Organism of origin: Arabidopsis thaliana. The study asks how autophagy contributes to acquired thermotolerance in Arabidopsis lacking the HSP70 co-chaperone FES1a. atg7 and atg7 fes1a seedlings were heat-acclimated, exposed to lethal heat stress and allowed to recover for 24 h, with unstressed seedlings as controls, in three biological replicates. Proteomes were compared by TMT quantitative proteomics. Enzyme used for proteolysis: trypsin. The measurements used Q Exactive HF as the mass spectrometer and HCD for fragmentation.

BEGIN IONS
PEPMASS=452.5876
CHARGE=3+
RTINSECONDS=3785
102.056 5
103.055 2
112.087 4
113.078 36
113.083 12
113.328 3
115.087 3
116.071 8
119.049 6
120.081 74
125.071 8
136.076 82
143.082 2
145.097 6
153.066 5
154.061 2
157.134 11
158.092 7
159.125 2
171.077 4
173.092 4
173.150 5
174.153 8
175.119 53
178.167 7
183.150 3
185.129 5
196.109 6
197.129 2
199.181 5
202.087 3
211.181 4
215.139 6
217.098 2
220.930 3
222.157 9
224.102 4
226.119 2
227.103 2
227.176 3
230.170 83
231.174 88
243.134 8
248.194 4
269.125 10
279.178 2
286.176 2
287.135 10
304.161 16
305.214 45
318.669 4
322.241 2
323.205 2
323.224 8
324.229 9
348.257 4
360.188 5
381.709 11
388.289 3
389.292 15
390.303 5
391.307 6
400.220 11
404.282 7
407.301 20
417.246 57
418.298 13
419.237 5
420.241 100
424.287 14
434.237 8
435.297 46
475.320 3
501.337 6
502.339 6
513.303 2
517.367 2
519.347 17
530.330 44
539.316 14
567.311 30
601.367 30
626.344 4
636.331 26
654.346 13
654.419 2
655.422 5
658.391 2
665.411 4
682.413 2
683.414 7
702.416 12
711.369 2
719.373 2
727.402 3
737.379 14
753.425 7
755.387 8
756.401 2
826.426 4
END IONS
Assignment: [TMTpro]-DFSTAILER
Confidence: near certain, 99%
Calculated mass: 1354.7417 Da
Backbone bonds with an ion: 8 of 8
Peak labels:
* 102.056 = E immonium
* 112.087 = R-NH3 immonium
* 120.081 = F immonium
* 145.097 = internal TA-CO
* 157.134 = internal AI-CO
* 158.092 = y1-NH3
* 173.092 = internal TA
* 175.119 = y1
* 185.129 = internal AI
* 199.181 = internal IL-CO
* 215.139 = internal LE-CO
* 227.176 = internal IL
* 243.134 = internal LE
* 286.176 = internal TAI
* 287.135 = y2-NH3
* 304.161 = y2
* 305.214 = cleaved tag
* 400.220 = y3-NH3
* 417.246 = y3
* 420.241 = b1
* 513.303 = y4-NH3
* 530.330 = y4
* 539.316 = a2
* 567.311 = b2
* 601.367 = y5
* 626.344 = a3
* 636.331 = b3-H2O
* 654.346 = b3
* 702.416 = y6
* 737.379 = b4-H2O
* 755.387 = b4
* 826.426 = b5